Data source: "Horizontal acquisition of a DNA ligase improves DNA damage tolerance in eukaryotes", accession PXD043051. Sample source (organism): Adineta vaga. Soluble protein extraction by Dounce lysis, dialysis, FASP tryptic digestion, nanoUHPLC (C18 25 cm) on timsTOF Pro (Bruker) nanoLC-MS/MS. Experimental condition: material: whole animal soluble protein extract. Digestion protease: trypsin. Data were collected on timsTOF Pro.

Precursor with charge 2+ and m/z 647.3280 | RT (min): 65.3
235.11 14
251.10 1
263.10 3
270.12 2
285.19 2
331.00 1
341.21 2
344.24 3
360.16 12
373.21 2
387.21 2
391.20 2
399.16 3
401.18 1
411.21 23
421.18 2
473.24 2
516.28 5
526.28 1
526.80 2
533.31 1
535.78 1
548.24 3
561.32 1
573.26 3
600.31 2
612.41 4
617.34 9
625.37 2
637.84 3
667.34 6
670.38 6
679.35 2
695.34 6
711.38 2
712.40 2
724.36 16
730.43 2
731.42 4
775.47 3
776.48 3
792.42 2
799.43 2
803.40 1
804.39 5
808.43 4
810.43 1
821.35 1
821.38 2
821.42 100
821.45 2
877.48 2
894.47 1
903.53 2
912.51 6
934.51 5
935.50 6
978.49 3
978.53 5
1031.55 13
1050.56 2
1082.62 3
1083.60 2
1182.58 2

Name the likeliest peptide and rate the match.
DFPLPGYTEVR
ID confidence: 0.99

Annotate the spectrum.
* 821.42 = y7
* 411.21 = y7 2+
* 724.36 = y6
* 235.11 = a2
* 1031.55 = y9
* 360.16 = b3
* 667.34 = y5
* 804.39 = y7-NH3
* 516.28 = y9 2+
* 934.51 = y8
* 263.10 = b2
* 548.24 = internal PGYTE
* 473.24 = b4
* 803.40 = y7-H2O

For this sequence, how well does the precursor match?
Computed m/z 647.3273, giving +1.0 ppm error.

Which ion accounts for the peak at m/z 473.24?
Assignment for m/z 473.24: b4, i.e. the first 4 residues (DFPL), charge 1+.